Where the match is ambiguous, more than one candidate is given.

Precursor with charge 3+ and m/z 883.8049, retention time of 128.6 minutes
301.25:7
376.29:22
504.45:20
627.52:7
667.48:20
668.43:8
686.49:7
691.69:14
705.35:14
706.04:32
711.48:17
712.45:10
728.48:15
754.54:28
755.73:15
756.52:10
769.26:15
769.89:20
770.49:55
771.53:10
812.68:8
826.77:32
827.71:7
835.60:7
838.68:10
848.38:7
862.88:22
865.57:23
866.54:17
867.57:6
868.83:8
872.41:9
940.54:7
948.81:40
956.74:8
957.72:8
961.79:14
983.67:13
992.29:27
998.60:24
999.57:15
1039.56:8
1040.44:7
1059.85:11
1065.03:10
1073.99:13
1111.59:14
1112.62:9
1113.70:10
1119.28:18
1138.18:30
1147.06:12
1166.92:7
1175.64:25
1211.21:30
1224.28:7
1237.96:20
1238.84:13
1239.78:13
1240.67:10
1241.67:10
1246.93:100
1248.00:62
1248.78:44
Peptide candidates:
1) (+229.16)-ALGTRPPINMEELDESYQK(+229.16), secure
Mods: a TMT 6/10/11-plex tag on the N-terminus and a TMT 6/10/11-plex tag on K19; Backbone bonds with an ion: 10 of 18; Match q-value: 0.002; Protein match: Lymphokine-activated killer T-cell-originated protein kinase (PBK, Q96KB5); Protein positions: 274-292; Taxon: Homo sapiens; Neutral mass: 2648.393 Da; Cleavage: one end was not made by the enzyme
Annotation: b1 at 301.25 | y1 at 376.29 | y2 at 504.45 | y3 at 667.48 | y3 isotope at 668.43 | b11^2+ at 705.35 | b5-17 at 711.48 | b5 at 728.48 | y4 at 754.54 | y4 isotope at 755.73 | b12^2+ at 769.89 | b13^2+ at 826.77 | y5-18 at 865.57 | b15^2+ at 948.81 | y14^2+ at 961.79 | b16^2+ at 992.29 | y6 at 998.60 | y6 isotope at 999.57 | y15^2+ at 1039.56 | y7 at 1111.59 | y7 isotope at 1112.62 | y8 at 1240.67 | y8 isotope at 1241.67

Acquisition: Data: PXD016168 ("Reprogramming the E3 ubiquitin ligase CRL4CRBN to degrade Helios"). The specimen is from Homo sapiens. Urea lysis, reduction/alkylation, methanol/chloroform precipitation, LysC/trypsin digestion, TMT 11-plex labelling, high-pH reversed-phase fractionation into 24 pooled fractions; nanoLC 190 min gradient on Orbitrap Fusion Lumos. Digestion was done with trypsin. Mass spectrometer: Orbitrap Fusion Lumos. Fragmentation method: CID. Expect fragment mass errors of up to 0.5 m/z.